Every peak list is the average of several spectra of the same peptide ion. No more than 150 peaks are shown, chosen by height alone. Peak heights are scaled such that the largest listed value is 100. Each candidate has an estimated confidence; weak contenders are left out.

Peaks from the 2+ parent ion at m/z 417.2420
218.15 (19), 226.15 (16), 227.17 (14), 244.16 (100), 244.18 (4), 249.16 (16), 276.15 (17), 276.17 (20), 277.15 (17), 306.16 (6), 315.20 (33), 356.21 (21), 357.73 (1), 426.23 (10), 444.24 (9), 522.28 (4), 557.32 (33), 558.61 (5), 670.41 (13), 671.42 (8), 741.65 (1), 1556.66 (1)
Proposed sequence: YILEAPK
Reliability: confident, 99%
Alternatives: none
Elemental formula: C40H64N8O11 | Calculated monoisotopic mass: 832.4695 Da
Assignments: 226.15 y2-H2O+, 227.17 int(IL), 244.16 y2+, 249.16 a2+, 277.15 b2+, 315.20 y3+, 356.21 int(ILE), 426.23 y4-H2O+, 444.24 y4+, 557.32 y5+, 670.41 y6+, 671.42 y6+ 13C

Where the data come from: The origin of the sample is Zea mays. These are CID spectra.